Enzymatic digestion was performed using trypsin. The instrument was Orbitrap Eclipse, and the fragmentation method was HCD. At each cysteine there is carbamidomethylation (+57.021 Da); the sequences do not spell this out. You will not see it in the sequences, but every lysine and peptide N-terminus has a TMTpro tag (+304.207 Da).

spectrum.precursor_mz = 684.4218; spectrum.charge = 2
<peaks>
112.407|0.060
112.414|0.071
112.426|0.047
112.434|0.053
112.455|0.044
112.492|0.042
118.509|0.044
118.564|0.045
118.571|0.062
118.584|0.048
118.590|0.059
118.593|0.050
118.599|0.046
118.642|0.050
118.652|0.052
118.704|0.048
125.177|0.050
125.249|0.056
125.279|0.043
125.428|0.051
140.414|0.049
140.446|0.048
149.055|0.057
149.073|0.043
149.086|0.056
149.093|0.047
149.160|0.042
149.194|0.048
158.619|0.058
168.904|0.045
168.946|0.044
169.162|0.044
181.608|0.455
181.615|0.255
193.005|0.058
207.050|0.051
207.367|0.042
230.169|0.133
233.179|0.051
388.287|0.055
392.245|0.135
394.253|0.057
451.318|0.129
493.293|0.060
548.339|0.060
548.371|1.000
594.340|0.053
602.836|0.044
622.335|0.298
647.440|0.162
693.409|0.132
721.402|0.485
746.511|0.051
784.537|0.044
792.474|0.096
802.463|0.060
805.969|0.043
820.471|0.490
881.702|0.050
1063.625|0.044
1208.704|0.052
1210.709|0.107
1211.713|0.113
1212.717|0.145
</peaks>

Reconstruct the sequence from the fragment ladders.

For the precursor at m/z 684.4218 in charge state 2+, the neutral mass is 1366.829 Da.

The y ladder begins at 19.018 (water plus a proton) and is read from the C-terminus:
y1 451.318: +432.300 = K(+304.21)
y2 548.371: +97.053 = P
y3 647.440: +99.069 = V
y4 746.511: +99.071 = V
From the final y ion to the full peptide (MH+): 621.33 = a gap that could be M + W, after taking off the terminal +304.21

b ions: N-terminus first, starting mass one proton (1.007):
b1 392.245: +391.238 = S with the terminal +304.21
b2 493.293: +101.048 = T
b3 622.335: +129.042 = E
b4 721.402: +99.067 = V
b5 820.471: +99.069 = V
Step from the final b ion to the whole peptide (MH+ - H2O): 529.35 = a gap that could be K(+304.21) + P

The assignment is STEVVPK, and calculation gives its mass as 1366.832 Da.

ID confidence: 0.99
Annotation: 451.318 is y1, 548.371 is y2, 647.440 is y3, 746.511 is y4, 392.245 is b1, 493.293 is b2, 622.335 is b3, 721.402 is b4, 820.471 is b5, 802.463 is b5-18, 594.340 is a3, 693.409 is a4, 792.474 is a5